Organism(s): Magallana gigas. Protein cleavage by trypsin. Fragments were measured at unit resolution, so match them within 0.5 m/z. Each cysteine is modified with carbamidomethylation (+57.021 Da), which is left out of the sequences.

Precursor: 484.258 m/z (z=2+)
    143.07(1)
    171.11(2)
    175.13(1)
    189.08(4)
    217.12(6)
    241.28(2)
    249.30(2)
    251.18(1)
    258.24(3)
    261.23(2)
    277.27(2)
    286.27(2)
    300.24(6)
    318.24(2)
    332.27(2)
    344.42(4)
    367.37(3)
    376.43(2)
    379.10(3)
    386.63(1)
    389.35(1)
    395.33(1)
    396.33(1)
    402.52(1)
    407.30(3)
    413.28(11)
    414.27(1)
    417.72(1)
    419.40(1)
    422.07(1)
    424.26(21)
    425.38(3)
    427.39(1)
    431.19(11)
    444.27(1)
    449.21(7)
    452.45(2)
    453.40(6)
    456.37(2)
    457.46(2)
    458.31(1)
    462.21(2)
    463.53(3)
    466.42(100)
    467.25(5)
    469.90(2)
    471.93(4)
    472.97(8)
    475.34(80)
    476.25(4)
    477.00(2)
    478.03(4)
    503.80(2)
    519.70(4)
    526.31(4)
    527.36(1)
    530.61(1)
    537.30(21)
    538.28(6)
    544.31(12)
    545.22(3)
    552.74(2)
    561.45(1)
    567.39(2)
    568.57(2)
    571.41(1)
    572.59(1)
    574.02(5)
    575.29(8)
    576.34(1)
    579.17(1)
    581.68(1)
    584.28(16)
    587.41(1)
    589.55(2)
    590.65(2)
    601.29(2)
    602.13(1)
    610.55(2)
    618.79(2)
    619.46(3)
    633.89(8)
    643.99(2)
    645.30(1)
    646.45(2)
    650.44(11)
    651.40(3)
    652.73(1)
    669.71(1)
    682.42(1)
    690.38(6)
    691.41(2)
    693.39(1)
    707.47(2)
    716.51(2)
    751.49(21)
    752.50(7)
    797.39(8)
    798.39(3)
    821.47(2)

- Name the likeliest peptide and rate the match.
  DTTLIYNK (confidence 99%)

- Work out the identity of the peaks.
  475.34 precursor-H2O++; 537.30 y4; 751.49 y6; 424.26 y3; 544.31 b5; 413.28 b4-H2O; 650.44 y5; 431.19 b4; 752.50 y6 iso1; 217.12 b2; 300.24 b3-H2O; 538.28 y4 iso1; 526.31 b5-H2O; 189.08 a2; 425.38 y3 iso1; 651.40 y5 iso1; 407.30 y3-NH3; 545.22 b5 iso1; 707.47 b6; 261.23 y2; 527.36 b5-H2O iso1; 414.27 b4-H2O iso1

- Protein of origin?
  Sidoreflexin (CGI_10025051, K1RJ31), residues 314 to 321; number of other genes with the same peptide: 2.